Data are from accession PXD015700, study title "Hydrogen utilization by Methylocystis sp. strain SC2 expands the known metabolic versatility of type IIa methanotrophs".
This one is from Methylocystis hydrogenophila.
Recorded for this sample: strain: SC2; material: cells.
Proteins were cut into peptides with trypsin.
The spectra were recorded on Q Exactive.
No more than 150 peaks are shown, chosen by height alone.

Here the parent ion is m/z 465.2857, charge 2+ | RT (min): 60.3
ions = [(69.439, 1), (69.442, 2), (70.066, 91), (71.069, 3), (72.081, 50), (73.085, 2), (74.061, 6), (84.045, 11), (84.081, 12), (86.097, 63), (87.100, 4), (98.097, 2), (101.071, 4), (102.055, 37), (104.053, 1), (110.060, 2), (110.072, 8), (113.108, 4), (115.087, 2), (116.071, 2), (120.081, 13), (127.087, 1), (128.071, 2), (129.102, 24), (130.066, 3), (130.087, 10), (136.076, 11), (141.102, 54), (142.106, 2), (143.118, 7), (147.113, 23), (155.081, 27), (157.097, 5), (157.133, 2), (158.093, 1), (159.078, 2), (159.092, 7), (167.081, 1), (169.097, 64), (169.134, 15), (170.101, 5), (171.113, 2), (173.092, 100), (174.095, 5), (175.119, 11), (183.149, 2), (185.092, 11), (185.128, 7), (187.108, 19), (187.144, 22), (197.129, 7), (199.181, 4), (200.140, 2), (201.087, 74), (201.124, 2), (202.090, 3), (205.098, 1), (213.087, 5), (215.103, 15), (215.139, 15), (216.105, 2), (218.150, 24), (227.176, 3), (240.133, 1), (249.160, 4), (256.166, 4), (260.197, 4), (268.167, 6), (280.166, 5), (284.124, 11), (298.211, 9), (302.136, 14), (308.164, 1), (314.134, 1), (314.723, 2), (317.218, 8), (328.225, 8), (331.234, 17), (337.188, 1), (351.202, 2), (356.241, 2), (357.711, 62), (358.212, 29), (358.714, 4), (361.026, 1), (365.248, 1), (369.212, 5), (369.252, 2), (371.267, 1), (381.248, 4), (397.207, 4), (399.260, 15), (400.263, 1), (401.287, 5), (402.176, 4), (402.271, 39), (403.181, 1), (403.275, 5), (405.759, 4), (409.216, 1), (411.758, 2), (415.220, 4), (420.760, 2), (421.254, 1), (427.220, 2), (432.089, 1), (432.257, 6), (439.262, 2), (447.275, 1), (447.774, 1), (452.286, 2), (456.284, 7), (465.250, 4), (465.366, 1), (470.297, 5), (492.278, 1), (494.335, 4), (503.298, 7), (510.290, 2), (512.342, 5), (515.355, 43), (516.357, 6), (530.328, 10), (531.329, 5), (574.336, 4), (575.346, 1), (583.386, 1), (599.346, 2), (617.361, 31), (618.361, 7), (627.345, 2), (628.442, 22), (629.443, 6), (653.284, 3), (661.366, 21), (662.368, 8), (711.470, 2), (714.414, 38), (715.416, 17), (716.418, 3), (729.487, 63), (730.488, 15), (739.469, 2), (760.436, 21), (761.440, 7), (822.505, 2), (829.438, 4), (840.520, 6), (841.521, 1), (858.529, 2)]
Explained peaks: [(147.113, "y1"), (218.150, "y2"), (331.234, "y3"), (402.271, "y4"), (515.355, "y5"), (628.442, "y6"), (314.723, "y6++"), (729.487, "y7"), (365.248, "y7++"), (858.529, "y8"), (201.087, "b2"), (302.136, "b3"), (415.220, "b4"), (599.346, "b6"), (129.102, "y1-H2O"), (130.087, "y1-NH3"), (200.140, "y2-H2O"), (201.124, "y2-NH3"), (711.470, "y7-H2O"), (356.241, "y7-H2O++"), (840.520, "y8-H2O"), (420.760, "y8-H2O++"), (421.254, "y8-NH3++"), (284.124, "b3-H2O"), (397.207, "b4-H2O"), (510.290, "b5-H2O"), (173.092, "a2"), (456.284, "precursor-H2O++"), (256.166, "int. ALA"), (298.211, "int. LIA"), (328.225, "int. TLI"), (369.252, "int. IALA"), (399.260, "int. TLIA"), (74.061, "T immonium"), (84.045, "E-H2O immonium"), (84.081, "K-NH3 immonium"), (86.097, "L/I immonium"), (102.055, "E immonium"), (87.100, "L/I immonium iso1"), (174.095, "a2 iso1"), (202.090, "b2 iso1"), (400.263, "int. TLIA iso1"), (403.275, "y4 iso1"), (516.357, "y5 iso1"), (629.443, "y6 iso1"), (730.488, "y7 iso1"), (841.521, "y8-H2O iso1")]
Call: AETLIALAK (confidence 99%)
Modified residues: none
Elemental formula: C42H76N10O13
Theoretical neutral mass: 928.5593 Da
Mass error: -2.7 ppm
Bonds covered: 8 of 8
Measured neutral mass: 928.557 Da
Likely interfering peptide: VDPSELLR (2+, m/z 464.76): y1 175.119, b2 215.103, y3 401.287, y4 530.328, y5 617.361, y6 714.414, y7 829.438